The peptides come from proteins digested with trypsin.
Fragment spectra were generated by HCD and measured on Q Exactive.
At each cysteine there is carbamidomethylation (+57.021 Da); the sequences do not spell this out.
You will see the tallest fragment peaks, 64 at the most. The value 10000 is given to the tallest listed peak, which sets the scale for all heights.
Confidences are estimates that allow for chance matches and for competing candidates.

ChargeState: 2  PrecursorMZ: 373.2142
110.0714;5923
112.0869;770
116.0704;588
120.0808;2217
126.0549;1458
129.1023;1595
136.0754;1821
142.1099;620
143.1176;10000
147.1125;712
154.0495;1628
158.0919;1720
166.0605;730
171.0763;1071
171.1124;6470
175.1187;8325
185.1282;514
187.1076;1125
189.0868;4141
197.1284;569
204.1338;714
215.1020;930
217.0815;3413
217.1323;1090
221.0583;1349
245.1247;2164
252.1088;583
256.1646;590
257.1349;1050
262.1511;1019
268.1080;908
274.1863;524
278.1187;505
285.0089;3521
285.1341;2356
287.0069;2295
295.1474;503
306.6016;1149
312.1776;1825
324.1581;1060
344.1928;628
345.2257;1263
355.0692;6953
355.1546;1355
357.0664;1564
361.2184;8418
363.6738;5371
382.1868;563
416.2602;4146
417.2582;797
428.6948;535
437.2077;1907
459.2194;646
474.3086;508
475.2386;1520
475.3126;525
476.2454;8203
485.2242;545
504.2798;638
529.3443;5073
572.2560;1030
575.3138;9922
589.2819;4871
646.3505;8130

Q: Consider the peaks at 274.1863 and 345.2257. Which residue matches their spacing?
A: The residue mass of alanine (A) is 71.0371, which matches the gap of 71.0394.

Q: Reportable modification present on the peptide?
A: Negative.

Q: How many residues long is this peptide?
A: Residues: 7.

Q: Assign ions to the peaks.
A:
- 175.1187: y1
- 274.1863: y2
- 345.2257: y3
- 416.2602: y4
- 529.3443: y5
- 217.0815: b2
- 158.0919: y1-NH3
- 189.0868: a2
- 112.0869: Imm-R-NH3

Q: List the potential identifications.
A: SELAAVR [high]

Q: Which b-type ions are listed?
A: b2.

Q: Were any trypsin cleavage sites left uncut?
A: Zero.